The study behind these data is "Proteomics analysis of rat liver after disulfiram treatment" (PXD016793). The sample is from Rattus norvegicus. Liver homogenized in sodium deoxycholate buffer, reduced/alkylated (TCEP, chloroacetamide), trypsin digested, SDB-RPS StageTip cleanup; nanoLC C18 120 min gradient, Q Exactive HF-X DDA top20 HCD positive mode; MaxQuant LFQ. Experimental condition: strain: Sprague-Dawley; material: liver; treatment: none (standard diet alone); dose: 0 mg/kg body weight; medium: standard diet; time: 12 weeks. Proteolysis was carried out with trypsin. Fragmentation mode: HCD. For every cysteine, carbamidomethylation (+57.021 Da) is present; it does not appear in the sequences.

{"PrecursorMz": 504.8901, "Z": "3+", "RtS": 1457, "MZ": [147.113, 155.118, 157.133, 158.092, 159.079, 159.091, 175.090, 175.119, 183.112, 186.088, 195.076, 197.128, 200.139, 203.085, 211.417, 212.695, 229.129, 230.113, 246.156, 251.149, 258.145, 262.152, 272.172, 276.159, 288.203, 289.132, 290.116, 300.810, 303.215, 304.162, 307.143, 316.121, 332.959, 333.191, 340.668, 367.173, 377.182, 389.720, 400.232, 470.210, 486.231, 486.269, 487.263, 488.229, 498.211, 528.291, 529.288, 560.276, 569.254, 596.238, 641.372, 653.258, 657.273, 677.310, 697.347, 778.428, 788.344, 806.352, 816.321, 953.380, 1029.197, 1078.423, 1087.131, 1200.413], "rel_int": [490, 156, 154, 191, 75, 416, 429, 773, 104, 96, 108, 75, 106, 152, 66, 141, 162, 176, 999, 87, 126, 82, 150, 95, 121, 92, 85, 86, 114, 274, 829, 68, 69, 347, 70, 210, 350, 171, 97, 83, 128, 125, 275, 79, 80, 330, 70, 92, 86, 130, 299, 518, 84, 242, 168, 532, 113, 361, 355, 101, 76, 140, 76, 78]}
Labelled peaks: 147.113 y1 +K; 307.143 y2 +C; 596.238 y5 +SSD; 653.258 y6 +G; 816.321 y7 +Y; 953.380 y8 +H; 657.273 y11++ +ISC; 200.139 b2 +KA; 697.347 b6; 289.132 y2-H2O; 290.116 y2-NH3; 183.112 b2-NH3; 340.668 b6-NH3++; 498.211 internal-ISCH
Call: KAISCHYGSSDCK - secure, 99%
PTMs: only the fixed ones; Chemical formula: C61H97N19O22S2; Theoretical neutral mass: 1511.6497 Da; Share of listed intensity explained: 25%; Precursor neutral mass: 1511.648 Da; Order not fixed by the main ion series: K1-A2, I3-C5, S9-D11
Apparently also in the isolation window: TQHIQQPR/2 at m/z 504.27, with 175.119 y1; 230.113 b2; 272.172 y2; 367.173 b3; 400.232 y3; 528.291 y4; 641.372 y5; 778.428 y6